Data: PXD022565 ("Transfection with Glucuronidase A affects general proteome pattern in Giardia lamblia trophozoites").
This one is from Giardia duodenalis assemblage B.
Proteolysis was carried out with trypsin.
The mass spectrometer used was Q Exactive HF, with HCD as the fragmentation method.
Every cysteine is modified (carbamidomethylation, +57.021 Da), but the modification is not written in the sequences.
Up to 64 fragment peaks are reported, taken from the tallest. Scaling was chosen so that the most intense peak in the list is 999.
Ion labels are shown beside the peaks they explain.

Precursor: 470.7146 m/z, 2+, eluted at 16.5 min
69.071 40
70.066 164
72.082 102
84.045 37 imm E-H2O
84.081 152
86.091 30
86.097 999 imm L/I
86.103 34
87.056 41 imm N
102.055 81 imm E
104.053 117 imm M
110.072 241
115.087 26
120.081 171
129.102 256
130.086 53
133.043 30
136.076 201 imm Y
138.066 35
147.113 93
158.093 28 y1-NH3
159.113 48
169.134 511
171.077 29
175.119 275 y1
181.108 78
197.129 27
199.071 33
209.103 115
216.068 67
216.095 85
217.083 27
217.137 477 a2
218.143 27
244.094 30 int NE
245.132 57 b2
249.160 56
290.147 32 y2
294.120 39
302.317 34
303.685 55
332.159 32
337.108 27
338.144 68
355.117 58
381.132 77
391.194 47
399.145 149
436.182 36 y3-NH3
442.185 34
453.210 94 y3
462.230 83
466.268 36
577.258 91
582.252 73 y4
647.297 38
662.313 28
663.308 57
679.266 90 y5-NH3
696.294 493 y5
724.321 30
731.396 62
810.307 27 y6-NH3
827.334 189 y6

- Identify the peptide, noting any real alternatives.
  IMNEYDR
How sure: confident, 99%

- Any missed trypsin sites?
  The peptide contains none.

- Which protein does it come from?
  Caltractin (QR46_4256, A0A132NP23), residues 75 to 81.